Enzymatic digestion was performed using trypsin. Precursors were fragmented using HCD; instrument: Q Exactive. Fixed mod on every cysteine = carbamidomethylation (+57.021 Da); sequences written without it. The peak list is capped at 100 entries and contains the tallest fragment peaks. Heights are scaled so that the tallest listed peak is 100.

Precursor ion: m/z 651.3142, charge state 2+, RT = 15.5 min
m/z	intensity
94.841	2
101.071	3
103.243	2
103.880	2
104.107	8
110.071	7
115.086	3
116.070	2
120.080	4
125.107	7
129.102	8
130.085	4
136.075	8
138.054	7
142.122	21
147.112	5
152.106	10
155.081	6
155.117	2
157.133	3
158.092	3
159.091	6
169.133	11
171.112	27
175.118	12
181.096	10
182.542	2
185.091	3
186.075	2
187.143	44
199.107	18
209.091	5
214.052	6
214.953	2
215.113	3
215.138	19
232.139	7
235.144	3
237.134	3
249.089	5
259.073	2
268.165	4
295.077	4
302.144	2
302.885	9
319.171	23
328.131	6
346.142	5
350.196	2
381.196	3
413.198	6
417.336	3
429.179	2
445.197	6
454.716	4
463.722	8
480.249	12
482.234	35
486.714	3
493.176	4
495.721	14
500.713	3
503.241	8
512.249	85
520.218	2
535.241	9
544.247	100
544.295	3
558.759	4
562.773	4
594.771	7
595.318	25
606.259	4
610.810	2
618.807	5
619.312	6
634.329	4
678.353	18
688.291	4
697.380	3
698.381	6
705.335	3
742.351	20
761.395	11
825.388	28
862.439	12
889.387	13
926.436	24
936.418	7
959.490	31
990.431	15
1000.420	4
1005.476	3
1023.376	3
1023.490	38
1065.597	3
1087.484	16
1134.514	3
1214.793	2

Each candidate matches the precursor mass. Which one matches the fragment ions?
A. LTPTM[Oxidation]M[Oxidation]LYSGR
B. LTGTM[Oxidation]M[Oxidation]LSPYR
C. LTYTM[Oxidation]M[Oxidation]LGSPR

The answer is A. Number of matched b and y ions: 14 for A, 5 for B and 5 for C.

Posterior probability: 99%
Peaks accounted for: 136.075 (imm Y); 158.092 (y1-17); 175.118 (y1); 187.143 (a2); 215.113 (y2-17); 215.138 (b2); 232.139 (y2); 302.144 (y3-17); 319.171 (y3); 328.131 (int. PTM[Oxidation]-18); 346.142 (int. PTM[Oxidation]); 413.198 (y7-64^2+); 445.197 (y7^2+); 463.722 (y8-64^2+); 482.234 (y4); 486.714 (y8-18^2+); 493.176 (int. PTM[Oxidation]M[Oxidation]); 495.721 (y8^2+); 512.249 (y9-64^2+); 535.241 (y9-18^2+); 544.247 (y9^2+); 562.773 (y10-64^2+); 594.771 (y10^2+); 595.318 (y5); 606.259 (int. PTM[Oxidation]M[Oxidation]L); 619.312 (prec-64^2+); 678.353 (y6-64); 742.351 (y6); 825.388 (y7-64); 889.387 (y7); 926.436 (y8-64); 990.431 (y8); 1023.490 (y9-64); 1087.484 (y9)